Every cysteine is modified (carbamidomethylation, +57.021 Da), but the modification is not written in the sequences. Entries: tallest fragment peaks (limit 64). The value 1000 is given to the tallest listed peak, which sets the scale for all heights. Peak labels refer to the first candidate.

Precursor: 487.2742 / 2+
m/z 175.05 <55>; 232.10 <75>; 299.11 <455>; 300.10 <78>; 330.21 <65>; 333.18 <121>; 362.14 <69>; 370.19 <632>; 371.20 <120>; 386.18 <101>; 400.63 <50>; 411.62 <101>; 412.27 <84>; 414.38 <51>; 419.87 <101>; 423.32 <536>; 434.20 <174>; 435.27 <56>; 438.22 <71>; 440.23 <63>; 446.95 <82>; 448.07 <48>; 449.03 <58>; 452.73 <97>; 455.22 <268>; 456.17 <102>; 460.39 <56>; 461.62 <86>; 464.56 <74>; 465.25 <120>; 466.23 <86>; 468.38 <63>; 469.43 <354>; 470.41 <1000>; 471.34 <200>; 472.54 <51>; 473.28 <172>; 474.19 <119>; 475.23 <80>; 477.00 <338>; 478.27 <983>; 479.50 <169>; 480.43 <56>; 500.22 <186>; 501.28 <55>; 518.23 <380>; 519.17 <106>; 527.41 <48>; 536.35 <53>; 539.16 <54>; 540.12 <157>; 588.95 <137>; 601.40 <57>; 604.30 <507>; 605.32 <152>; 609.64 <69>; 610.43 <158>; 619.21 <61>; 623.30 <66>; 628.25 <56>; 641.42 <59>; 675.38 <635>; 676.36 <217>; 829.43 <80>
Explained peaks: y1 (175.05) | y2 (232.10) | b3 (299.11) | y3 (333.18) | b4 (370.19) | b4 isotope (371.20) | y8^2+ (423.32) | y4 (434.20) | y4 isotope (435.27) | b5-H2O (465.25) | parent-H2O^2+ (478.27) | y6 (604.30) | y6 isotope (605.32) | b7-H2O (623.30) | b7 (641.42) | y7 (675.38) | y7 isotope (676.36)
Possible identities:
- GAK[+42.0106]AIGTTGR, probability 99%
Monoisotopic mass: 972.5352 Da
Precursor mass error: -1.4 ppm
Matched intensity: 45%
Cleavages seen: 7 of 9
Precursor neutral mass: 972.534 Da
Stretches of unproven order: G1-A2, I5-G6

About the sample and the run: enzyme=trypsin. Fragmentation by CID; spectra measured on LTQ Orbitrap Elite. Fragments were measured at unit resolution, so match them within 0.5 m/z.